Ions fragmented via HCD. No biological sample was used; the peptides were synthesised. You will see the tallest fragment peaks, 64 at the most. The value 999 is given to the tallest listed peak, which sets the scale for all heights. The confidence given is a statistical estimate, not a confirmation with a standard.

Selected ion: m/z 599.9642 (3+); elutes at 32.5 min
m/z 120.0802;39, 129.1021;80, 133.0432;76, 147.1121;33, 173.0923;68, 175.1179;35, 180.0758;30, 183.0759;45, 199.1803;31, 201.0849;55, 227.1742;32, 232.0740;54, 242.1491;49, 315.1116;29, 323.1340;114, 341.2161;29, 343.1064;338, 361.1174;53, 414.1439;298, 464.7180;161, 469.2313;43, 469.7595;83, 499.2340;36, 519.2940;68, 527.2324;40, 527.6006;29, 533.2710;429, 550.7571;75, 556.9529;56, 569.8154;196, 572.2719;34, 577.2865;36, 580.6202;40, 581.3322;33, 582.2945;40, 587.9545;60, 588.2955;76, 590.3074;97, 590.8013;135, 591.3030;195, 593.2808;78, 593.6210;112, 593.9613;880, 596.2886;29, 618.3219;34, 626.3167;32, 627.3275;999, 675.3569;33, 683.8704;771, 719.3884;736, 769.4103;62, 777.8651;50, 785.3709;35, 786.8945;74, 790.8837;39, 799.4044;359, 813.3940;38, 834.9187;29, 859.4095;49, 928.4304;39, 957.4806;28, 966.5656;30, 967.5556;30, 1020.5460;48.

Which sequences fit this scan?
EAC[+57.0215]ALDTVGWVQRHR [99%]

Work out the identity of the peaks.
y(1) +R 175.1179
y(7)(2+) 469.7595
y(8)(2+) +V 519.2940
y(9)(2+) +T 569.8154
y(10)(2+) +D 627.3275
y(11)(2+) +L 683.8704
y(12)(2+) +A 719.3884
y(13)(2+) +C[+57.0215] 799.4044
y(13)(3+) 533.2710
y(14)(2+) +A 834.9187
y(14)(3+) 556.9529
b(2) +EA 201.0849
b(3) +C[+57.0215] 361.1174
y(8)-NH3 1020.5460
y(10)-H2O(2+) 618.3219
y(11)-NH3(2+) 675.3569
y(13)-NH3(2+) 790.8837
b(2)-H2O 183.0759
b(3)-H2O 343.1064
b(4)-H2O 414.1439
b(5)-H2O 527.2324
a(2) 173.0923
precursor-H2O(3+) 593.9613
internal AC[+57.0215] 232.0740
imm C(cam) 133.0432